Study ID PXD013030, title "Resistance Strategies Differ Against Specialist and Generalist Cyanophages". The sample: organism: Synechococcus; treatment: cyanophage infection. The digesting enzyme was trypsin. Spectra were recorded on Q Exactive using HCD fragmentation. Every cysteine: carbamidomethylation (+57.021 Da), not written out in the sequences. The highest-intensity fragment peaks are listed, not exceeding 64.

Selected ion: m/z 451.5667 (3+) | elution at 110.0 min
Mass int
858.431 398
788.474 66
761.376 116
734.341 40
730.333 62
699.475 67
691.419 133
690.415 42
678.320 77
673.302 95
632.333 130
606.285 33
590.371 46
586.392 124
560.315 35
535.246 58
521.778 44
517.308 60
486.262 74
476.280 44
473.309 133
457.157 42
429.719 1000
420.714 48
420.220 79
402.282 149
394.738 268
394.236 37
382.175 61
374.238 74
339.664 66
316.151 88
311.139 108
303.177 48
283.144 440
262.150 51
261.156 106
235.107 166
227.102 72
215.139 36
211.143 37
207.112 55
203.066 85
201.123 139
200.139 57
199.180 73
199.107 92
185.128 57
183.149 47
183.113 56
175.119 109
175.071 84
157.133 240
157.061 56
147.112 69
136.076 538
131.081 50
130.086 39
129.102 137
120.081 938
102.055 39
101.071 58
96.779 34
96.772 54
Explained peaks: y1 +K at 147.11, y3 +VR at 402.28, y4 +D at 517.31, y5 +D at 632.33, y6 +E at 761.38, y7 +P at 858.43, y7++ at 429.72, y8++ +L at 486.26, y9++ +A at 521.78, b2 +FY at 311.14, b3 +A at 382.18, y1-H2O at 129.10, y1-NH3 at 130.09, y7-H2O++ at 420.71, a2 at 283.14, int. AL-CO at 157.13, int. LP-CO at 183.15, int. AL at 185.13, int. PE-CO at 199.11, int. YA-CO at 207.11, int. LP at 211.14, int. PE at 227.10, int. YA at 235.11, int. PEDD at 457.16, immonium E at 102.06, immonium F at 120.08, immonium Y at 136.08
Hits:
1. FYALPEDDVRK (confidence 99%)
Formula: C62H93N15O19; Precursor error: +0.8 ppm; Explained intensity: 65%; Bonds covered: 8 of 10; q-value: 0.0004; Stretches of unproven order: F1-Y2, V9-R10